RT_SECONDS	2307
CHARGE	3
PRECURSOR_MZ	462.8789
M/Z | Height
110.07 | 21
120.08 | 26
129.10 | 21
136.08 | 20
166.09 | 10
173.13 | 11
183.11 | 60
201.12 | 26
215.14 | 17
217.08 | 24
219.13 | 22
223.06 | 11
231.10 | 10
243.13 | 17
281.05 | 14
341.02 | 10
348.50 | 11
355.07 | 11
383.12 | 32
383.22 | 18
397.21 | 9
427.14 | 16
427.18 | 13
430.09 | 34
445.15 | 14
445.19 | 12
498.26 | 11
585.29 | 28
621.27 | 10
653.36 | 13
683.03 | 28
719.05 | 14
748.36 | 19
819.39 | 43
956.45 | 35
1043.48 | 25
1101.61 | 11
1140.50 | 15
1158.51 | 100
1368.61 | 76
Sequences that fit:
  EVDSHAYSHRW (confident, 99%)
Modified residues: none; Elemental formula: C61H83N19O19; Matched intensity: 41%; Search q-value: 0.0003; Organism: Homo sapiens; Stretches of unproven order: E1-V2, H9-W11
Peak annotations: 110.07 [immonium H], 136.08 [immonium Y], 201.12 [a(2)], 348.50 [y(8)+++], 445.19 [b(8)++], 498.26 [y(3)], 585.29 [y(4)], 621.27 [b(6)-H2O], 748.36 [y(5)], 819.39 [y(6)], 956.45 [y(7)], 1043.48 [y(8)], 1140.50 [y(9)-H2O], 1158.51 [y(9)]

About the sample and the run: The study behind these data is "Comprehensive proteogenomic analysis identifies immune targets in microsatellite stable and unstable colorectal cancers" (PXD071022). Sample origin: Homo sapiens. Experimental condition: material: primary tumor tissue (large intestine); clinical group: colorectal adenocarcinoma; extract: HLA class I peptides (W6/32 immunoprecipitation). No enzymatic digestion preceded the measurement of these peptides. MS instrument: Orbitrap Ascend.